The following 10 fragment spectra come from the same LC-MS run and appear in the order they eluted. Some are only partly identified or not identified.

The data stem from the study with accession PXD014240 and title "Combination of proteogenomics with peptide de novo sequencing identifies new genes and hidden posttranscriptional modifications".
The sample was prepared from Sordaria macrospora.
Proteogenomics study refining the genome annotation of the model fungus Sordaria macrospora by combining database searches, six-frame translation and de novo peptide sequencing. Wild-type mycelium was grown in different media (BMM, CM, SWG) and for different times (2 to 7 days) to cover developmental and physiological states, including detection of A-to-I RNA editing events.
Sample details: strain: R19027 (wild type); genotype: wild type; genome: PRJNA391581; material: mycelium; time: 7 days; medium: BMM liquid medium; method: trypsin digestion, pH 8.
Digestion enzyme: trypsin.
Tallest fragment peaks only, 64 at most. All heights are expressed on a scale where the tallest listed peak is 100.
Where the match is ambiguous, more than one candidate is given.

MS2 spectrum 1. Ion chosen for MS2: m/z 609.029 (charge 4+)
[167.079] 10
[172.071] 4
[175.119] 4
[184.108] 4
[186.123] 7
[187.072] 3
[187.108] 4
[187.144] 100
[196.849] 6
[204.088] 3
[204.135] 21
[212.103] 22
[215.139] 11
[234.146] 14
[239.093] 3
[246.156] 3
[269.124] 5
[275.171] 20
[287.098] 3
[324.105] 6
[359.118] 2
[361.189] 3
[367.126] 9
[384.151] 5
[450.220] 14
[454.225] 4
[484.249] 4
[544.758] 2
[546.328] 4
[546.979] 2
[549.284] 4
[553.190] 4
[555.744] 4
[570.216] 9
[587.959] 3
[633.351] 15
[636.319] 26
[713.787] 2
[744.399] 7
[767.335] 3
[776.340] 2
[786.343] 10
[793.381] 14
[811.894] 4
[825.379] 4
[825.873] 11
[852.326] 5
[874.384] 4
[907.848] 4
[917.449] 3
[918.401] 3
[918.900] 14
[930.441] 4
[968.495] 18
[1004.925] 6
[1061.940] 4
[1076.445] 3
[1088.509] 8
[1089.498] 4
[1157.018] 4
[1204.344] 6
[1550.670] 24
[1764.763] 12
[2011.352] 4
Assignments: [(187.144, "a2"), (1550.670, "y16"), (212.103, "int(PN)"), (204.135, "y2"), (275.171, "y3"), (633.351, "y7"), (793.381, "y8"), (1764.763, "y18"), (215.139, "b2"), (570.216, "int(PNGDAD)"), (1088.509, "y11"), (186.123, "y2-H2O"), (269.124, "int(PNG)"), (384.151, "int(PNGD)"), (184.108, "int(PN-CO)"), (172.071, "int(NG)"), (546.328, "y6"), (874.384, "y18-NH3^2"), (930.441, "y9"), (825.379, "y17^2"), (187.108, "y2-NH3"), (287.098, "int(NGD)"), (187.072, "int(DA)"), (767.335, "y16-NH3^2"), (918.401, "y19^2"), (359.118, "int(GDAD)"), (544.758, "y11^2")]
Call: TIPNGDADVD[-18.0106]GNGHGTHC[+57.0215]SGTIAGK (0.75); else TIPNGDAD[-18.0106]VDGNGHGTHC[+57.0215]SGTIAGK (0.10)
Localization is not certain.

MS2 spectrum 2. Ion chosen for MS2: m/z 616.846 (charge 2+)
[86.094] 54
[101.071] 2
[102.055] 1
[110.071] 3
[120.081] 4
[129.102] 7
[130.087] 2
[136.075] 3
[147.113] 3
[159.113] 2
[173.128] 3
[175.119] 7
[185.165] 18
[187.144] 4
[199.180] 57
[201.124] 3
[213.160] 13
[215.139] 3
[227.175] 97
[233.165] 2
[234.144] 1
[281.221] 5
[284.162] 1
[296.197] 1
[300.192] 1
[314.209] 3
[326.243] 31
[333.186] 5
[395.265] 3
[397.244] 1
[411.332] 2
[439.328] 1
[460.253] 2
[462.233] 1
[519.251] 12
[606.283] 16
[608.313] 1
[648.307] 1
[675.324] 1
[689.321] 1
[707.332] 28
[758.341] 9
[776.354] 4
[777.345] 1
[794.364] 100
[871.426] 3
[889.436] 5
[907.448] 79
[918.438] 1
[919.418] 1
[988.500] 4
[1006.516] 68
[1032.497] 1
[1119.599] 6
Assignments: [(794.364, "y8"), (227.175, "b2"), (907.448, "y9"), (1006.516, "y10"), (199.180, "a2"), (326.243, "b3"), (707.332, "y7"), (185.165, "int(LV-CO)"), (606.283, "y6"), (213.160, "int(LV)"), (519.251, "y5"), (175.119, "y1"), (1119.599, "y11"), (333.186, "y3"), (889.436, "y9-H2O"), (776.354, "y8-H2O"), (988.500, "y10-H2O"), (201.124, "int(LS)"), (173.128, "int(LS-CO)"), (411.332, "a4"), (300.192, "int(VLS)"), (462.233, "y4"), (102.055, "imm. E"), (439.328, "b4"), (689.321, "y7-H2O")]
Call: ILVLSTSGESAR (0.99)
Mods: none
Chemical formula: C52H93N15O19
Matched intensity: 82%
Bonds covered: 10 of 11
Protein: Pyruvate kinase (SMACR_04927, A0A8S8ZME6)
Order taken from the database: S10-A11

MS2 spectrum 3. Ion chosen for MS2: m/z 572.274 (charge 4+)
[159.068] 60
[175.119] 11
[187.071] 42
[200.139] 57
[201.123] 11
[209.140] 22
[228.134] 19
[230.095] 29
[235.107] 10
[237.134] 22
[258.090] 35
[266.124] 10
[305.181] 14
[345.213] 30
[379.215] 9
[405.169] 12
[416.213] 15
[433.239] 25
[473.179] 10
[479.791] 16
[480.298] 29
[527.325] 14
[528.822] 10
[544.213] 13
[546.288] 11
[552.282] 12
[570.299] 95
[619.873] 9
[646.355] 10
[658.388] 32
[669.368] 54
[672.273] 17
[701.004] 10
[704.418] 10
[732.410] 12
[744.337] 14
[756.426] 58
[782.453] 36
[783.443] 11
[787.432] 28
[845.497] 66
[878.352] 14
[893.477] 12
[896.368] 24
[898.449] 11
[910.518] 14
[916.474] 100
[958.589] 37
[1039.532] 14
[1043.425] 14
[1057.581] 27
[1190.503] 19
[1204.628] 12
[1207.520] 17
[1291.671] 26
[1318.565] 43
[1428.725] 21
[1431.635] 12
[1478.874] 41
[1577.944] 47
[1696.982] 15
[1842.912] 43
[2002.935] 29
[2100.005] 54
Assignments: [(570.299, "y5"), (669.368, "y6"), (2100.005, "y18"), (1842.912, "y16"), (187.071, "b2"), (782.453, "y7"), (2002.935, "y17"), (1057.581, "y9"), (1291.671, "y11"), (433.239, "y4"), (1428.725, "y12"), (672.273, "int(PC[+57.0215]TNAQ)"), (416.213, "y4-NH3"), (910.518, "y8"), (305.181, "y3"), (544.213, "int(PC[+57.0215]TNA)"), (1204.628, "y10"), (893.477, "y8-NH3"), (552.282, "y5-H2O"), (646.355, "y11^2"), (473.179, "int(PC[+57.0215]TN)")]
Call: GEPC[+57.0215]TNAQHSFFQLVHQGTK (0.99)
Mods: carbamidomethylation on C4
Chemical formula: C99H148N30O31S
Matched intensity: 35%
Bonds covered: 13 of 19
Protein: Glucose-6-phosphate isomerase (SMACR_00816, A0A8S9A3C7)
Order taken from the database: G1-E2, T5-Q8, G18-K20

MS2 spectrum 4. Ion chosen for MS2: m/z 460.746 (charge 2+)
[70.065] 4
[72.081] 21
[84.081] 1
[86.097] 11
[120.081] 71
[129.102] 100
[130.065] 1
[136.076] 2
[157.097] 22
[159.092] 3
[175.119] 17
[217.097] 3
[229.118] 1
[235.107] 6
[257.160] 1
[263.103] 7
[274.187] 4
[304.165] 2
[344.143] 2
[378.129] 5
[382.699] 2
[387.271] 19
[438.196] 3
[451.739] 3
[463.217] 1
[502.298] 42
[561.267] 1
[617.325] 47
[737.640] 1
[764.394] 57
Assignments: [(129.102, "a2"), (120.081, "imm. F"), (764.394, "y6"), (617.325, "y5"), (502.298, "y4"), (157.097, "b2"), (72.081, "imm. V"), (387.271, "y3"), (175.119, "y1"), (86.097, "imm. L/I"), (263.103, "int(FD)"), (235.107, "int(FD-CO)"), (378.129, "int(FDD)"), (274.187, "y2"), (451.739, "prec-H2O^2"), (344.143, "int(DDL)"), (304.165, "b3"), (382.699, "y6^2"), (257.160, "y2-NH3"), (229.118, "int(DL)")]
Call: GVFDDLVR (0.99)
Mods: none
Chemical formula: C41H65N11O13
Matched intensity: 95%
Bonds covered: 6 of 7
Protein: cystathionine gamma-lyase (SMACR_04891, A0A8S8ZFC4)
Order taken from the database: G1-V2

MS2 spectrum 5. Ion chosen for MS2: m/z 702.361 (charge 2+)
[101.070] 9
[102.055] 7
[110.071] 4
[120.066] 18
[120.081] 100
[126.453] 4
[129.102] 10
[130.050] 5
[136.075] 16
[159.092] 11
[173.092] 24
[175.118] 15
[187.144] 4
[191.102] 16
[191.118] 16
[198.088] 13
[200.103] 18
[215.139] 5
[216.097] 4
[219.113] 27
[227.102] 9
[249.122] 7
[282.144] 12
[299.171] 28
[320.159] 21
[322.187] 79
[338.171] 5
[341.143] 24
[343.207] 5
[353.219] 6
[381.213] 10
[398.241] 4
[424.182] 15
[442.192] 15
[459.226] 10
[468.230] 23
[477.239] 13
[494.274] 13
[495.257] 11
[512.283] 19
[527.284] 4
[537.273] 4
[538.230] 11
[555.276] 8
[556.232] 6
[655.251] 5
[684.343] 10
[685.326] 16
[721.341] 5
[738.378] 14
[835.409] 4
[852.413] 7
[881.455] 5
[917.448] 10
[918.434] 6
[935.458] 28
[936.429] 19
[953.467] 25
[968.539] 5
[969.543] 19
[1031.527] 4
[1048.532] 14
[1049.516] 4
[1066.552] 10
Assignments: [(120.081, "imm. F"), (935.458, "b9-H2O"), (299.171, "b3"), (219.113, "int(FA)"), (953.467, "b9"), (341.143, "int(NPE)"), (173.092, "y2-H2O"), (320.159, "y3-H2O"), (512.283, "b5"), (200.103, "b2"), (120.066, "y1"), (191.102, "y2"), (191.118, "int(FA-CO)"), (442.192, "int(PENT)"), (738.378, "b7"), (1048.532, "b10-H2O"), (494.274, "b5-H2O"), (198.088, "int(NT-H2O)"), (282.144, "b3-NH3"), (495.257, "b5-NH3"), (381.213, "b4-NH3"), (1066.552, "b10"), (101.070, "a1"), (227.102, "int(PE)"), (555.276, "int(PENTL)"), (852.413, "b8"), (102.055, "y1-H2O"), (338.171, "y3"), (215.139, "int(TL)"), (398.241, "b4"), (1049.516, "b10-NH3"), (187.144, "int(TL-CO)"), (216.097, "int(NT)")]
Call: QAVVNPENTLFAT (0.99)
Mods: none
Chemical formula: C62H98N16O21
Matched intensity: 60%
Bonds covered: 10 of 12
Protein: Iron-sulfur cluster biogenesis chaperone, mitochondrial (SMACR_03781, A0A8S8ZHR6)
Order taken from the database: Q1-A2, P6-E7

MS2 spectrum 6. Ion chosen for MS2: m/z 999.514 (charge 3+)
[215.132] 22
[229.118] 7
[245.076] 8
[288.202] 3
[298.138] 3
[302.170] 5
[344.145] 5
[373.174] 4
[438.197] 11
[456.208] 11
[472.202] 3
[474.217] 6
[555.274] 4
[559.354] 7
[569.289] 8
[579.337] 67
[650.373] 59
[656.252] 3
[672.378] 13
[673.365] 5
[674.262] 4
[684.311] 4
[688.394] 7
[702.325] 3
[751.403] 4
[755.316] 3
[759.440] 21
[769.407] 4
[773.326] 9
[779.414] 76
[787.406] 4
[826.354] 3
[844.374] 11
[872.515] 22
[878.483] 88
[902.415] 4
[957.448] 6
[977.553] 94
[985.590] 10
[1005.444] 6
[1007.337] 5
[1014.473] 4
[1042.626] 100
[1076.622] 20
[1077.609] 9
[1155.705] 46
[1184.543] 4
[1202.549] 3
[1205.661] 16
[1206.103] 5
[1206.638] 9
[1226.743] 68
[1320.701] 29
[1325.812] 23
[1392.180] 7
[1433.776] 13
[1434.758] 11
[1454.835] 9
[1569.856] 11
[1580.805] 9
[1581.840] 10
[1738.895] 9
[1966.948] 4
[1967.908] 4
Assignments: [(977.553, "y9"), (878.483, "y8"), (779.414, "y7"), (579.337, "y5"), (650.373, "y6"), (1320.701, "y12"), (1076.622, "y10"), (1205.661, "y11"), (1433.776, "y13"), (456.208, "b5-H2O"), (1738.895, "y16"), (245.076, "int(DE)"), (569.289, "b6-H2O"), (229.118, "int(VE)"), (474.217, "b5"), (344.145, "int(DEV)"), (302.170, "b3"), (373.174, "int(ISN[+0.9840]G)"), (769.407, "b8-H2O"), (298.138, "int(EAP)"), (472.202, "int(ELND)")]
Call: TISN[+0.9840]GLTVELNDGTFLDEVVVEAPLGHR (0.90)
Mods: deamidation on N4
Chemical formula: C131H210N34O46
Matched intensity: 50%
Bonds covered: 12 of 27
Protein: 2-methylcitrate dehydratase (SMACR_01359, A0A8S8ZW27)
Order taken from the database: T1-S3, N4-G5, L6-D12, G13-F15, P24-R28

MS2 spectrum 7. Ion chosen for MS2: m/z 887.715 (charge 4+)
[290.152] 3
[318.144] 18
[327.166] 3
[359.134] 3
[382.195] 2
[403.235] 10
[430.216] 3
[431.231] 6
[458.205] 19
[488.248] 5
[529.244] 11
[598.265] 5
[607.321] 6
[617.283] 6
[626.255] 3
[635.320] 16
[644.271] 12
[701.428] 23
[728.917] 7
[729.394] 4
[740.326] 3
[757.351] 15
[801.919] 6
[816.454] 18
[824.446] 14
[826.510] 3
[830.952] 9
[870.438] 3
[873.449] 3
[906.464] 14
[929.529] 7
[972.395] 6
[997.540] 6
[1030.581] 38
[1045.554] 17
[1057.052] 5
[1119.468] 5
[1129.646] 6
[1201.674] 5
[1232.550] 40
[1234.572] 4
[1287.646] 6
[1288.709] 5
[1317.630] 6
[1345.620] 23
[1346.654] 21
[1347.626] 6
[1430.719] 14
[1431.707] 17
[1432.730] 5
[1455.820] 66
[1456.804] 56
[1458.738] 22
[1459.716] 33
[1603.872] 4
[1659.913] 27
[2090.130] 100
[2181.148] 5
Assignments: [(2090.130, "y20"), (1455.820, "y14"), (1232.550, "b11"), (1030.581, "y9"), (1659.913, "y16"), (1345.620, "b12"), (701.428, "y6"), (1458.738, "b13"), (816.454, "y7"), (318.144, "int(PGY)"), (1045.554, "y20^2"), (635.320, "int(PGYIGF)"), (1430.719, "a13"), (929.529, "y8"), (997.540, "y27^3"), (972.395, "b9"), (1129.646, "y10"), (1119.468, "b10"), (1288.709, "y24^2"), (488.248, "int(PGYIG)"), (327.166, "int(PASA)")]
Call: TQGGLTYNDFLLLPGYIGFPASAVTLDSPITKR and a sodium ion in place of a proton (+21.982 Da), position not fixed by the fragments (0.40)

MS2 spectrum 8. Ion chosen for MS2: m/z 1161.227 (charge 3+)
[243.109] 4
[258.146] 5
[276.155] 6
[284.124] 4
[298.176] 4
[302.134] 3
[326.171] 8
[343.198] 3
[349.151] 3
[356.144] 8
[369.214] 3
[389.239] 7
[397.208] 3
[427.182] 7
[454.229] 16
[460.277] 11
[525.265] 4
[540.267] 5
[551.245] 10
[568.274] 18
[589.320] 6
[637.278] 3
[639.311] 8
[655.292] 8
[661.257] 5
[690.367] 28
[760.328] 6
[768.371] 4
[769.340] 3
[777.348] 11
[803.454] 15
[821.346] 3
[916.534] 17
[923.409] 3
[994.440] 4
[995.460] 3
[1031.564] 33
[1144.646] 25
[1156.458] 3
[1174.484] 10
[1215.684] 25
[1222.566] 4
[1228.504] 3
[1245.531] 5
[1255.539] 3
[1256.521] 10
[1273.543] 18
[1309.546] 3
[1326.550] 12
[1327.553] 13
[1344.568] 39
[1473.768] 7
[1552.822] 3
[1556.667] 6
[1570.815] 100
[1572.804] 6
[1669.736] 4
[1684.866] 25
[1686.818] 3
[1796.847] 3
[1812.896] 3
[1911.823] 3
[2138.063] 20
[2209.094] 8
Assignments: [(1570.815, "y14"), (1344.568, "b15"), (1031.564, "y9"), (690.367, "y6"), (1684.866, "y15"), (1215.684, "y11"), (1144.646, "y10"), (2138.063, "y19"), (1273.543, "b14"), (568.274, "int(PDIQN)"), (916.534, "y8"), (454.229, "int(PDIQ)"), (803.454, "y7"), (1327.553, "b15-NH3"), (777.348, "b8"), (460.277, "y4"), (1174.484, "b13"), (1256.521, "b14-NH3"), (356.144, "int(PEE)"), (2209.094, "y20"), (655.292, "int(PEEALD)"), (326.171, "int(PDI)"), (1473.768, "y13"), (427.182, "int(PEEA)"), (389.239, "y3"), (760.328, "b8-NH3"), (276.155, "y2"), (1556.667, "b17"), (589.320, "y5"), (661.257, "b7-NH3"), (258.146, "y2-H2O"), (540.267, "int(PEEAL)"), (284.124, "int(APD)"), (1669.736, "b18"), (243.109, "int(QN)"), (397.208, "int(APDI)"), (1552.822, "y14-H2O"), (1911.823, "b20"), (1255.539, "b14-H2O"), (349.151, "b3"), (1156.458, "b13-H2O"), (302.134, "int(TEA)")]
Call: YGQSAGNVGD[-18.0106]EGGVAPDIQNPEEALDLITEAIEK (0.75); else YGQSAGNVGDE[-18.0106]GGVAPDIQNPEEALDLITEAIEK (0.10)
Localization is not certain.
Protein: Enolase (SMACR_00379, A0A8S8ZQ61)

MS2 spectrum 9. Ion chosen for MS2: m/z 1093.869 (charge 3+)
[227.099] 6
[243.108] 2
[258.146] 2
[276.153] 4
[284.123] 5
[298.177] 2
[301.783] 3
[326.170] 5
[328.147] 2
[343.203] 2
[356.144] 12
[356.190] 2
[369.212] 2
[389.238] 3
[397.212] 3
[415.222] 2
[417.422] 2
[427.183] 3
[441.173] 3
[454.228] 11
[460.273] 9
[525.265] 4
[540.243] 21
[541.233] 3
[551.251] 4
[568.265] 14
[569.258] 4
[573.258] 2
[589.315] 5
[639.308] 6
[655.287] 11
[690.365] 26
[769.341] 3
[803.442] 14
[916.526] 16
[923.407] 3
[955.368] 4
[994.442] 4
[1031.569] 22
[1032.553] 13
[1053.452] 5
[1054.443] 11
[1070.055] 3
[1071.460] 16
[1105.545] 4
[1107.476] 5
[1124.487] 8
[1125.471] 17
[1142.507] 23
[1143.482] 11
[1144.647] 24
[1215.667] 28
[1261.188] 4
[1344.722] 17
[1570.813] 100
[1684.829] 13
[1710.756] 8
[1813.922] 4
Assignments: [(1570.813, "y14"), (1215.667, "y11"), (690.365, "y6"), (1144.647, "y10"), (1142.507, "b13"), (1031.569, "y9"), (540.243, "b6-NH3"), (1344.722, "y12"), (1125.471, "b13-NH3"), (1071.460, "b12"), (916.526, "y8"), (803.442, "y7"), (568.265, "int(PDIQN)"), (1684.829, "y15"), (356.144, "int(PEE)"), (655.287, "int(PEEALD)"), (454.228, "int(PDIQ)"), (1054.443, "b12-NH3"), (460.273, "y4"), (1124.487, "b13-H2O"), (589.315, "y5"), (1053.452, "b12-H2O"), (284.123, "int(APD)"), (326.170, "int(PDI)"), (955.368, "b11-NH3"), (276.153, "y2"), (441.173, "b5-NH3"), (427.183, "int(PEEA)"), (389.238, "y3"), (258.146, "y2-H2O"), (356.190, "int(IQN)"), (243.108, "int(QN)")]
Call: QSAGNVGDEGGVAPDIQNPEEALDLITEAIEK (0.90)
Mods: none
Chemical formula: C138H223N37O55
Matched intensity: 81%
Bonds covered: 15 of 31
Protein: Enolase (SMACR_00379, A0A8S8ZQ61)
Order taken from the database: Q1-V12, P14-Q17, P19-E20, E31-K32

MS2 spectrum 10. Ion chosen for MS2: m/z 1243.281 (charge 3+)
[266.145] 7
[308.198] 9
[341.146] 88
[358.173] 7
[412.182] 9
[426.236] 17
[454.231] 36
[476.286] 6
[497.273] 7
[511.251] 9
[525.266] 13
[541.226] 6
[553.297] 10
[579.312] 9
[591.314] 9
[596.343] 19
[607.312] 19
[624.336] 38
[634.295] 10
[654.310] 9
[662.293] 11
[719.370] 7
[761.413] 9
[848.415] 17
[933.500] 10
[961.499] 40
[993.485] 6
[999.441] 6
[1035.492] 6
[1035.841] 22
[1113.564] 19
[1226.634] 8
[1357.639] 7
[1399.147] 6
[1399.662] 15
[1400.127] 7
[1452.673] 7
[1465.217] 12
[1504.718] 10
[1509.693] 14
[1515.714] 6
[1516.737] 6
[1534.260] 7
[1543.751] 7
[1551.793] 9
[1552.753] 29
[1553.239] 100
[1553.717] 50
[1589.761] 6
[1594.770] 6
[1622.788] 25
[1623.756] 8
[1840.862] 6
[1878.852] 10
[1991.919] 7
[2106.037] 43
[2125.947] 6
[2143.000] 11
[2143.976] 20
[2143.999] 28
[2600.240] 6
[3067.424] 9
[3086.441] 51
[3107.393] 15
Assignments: [(341.146, "int(PDQ)"), (3086.441, "y29-H2O"), (2106.037, "y20"), (624.336, "b6"), (454.231, "int(PDQL)"), (1552.753, "y29^2"), (1622.788, "b15"), (607.312, "b6-NH3"), (1113.564, "y10"), (596.343, "a6"), (1509.693, "b14"), (1465.217, "b27^2"), (308.198, "int(LPP)"), (511.251, "b5"), (591.314, "int(PPAPID)"), (412.182, "int(APDQ)"), (1543.751, "y29-H2O^2"), (476.286, "int(PPLPA)"), (1594.770, "a15"), (1399.147, "y26^2")]
Call: VAPDQLPPLPANEELPPAPIDSSIDKWFFISGASA + a calcium ion in place of two protons (+37.947 Da) (site open) (0.40)